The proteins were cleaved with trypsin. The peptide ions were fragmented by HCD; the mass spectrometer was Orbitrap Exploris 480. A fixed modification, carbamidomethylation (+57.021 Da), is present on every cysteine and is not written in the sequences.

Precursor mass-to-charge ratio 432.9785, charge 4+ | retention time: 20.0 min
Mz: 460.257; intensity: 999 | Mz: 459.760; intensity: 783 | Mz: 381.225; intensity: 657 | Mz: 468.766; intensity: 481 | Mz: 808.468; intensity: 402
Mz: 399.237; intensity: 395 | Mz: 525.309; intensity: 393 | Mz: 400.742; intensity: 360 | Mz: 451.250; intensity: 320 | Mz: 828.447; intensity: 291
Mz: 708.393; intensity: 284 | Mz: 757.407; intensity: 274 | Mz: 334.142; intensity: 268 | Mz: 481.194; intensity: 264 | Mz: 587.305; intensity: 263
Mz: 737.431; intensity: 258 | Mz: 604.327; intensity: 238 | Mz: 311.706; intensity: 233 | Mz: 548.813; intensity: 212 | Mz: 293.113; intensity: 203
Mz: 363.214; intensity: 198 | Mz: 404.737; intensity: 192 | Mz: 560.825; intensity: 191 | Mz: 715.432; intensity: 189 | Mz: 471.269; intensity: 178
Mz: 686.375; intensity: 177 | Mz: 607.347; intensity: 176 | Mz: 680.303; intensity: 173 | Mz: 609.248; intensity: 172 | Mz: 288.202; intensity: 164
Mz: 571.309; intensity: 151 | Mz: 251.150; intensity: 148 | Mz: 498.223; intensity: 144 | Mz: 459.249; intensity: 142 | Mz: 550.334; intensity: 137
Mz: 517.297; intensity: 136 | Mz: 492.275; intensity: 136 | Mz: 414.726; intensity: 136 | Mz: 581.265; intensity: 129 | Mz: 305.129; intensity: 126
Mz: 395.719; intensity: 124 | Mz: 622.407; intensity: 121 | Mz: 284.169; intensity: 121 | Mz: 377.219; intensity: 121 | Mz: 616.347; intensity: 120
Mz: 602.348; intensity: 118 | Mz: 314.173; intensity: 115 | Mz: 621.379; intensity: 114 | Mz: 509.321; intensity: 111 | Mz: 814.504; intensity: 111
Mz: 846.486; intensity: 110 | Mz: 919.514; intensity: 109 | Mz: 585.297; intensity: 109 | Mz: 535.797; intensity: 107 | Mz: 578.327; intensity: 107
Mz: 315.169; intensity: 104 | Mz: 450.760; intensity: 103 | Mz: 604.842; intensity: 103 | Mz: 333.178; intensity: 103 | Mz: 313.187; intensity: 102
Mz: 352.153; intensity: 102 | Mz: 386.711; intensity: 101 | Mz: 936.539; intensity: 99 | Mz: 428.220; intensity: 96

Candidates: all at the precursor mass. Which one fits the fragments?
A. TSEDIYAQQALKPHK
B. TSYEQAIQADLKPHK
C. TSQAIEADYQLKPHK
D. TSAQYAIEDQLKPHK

Final answer: B, TSYEQAIQADLKPHK.

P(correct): 0.99
What each peak is:
y2: 284.169
y3: 381.225
y4: 509.321
y5: 622.407
y5²⁺: 311.706
y6: 737.431
y7: 808.468
y7²⁺: 404.737
y8: 936.539
y8²⁺: 468.766
y9²⁺: 525.309
y10²⁺: 560.825
b3: 352.153
b4: 481.194
b5: 609.248
y3-H2O: 363.214
y8-H2O²⁺: 459.760
y8-NH3²⁺: 460.257
y11-NH3²⁺: 616.347
b3-H2O: 334.142
internal YE: 293.113
internal QAI: 313.187
Likely interfering peptide: SAAELAAVQFHR [z=3] - y3 459.249, y4 587.305, y5 686.375, y6 757.407, y7 828.447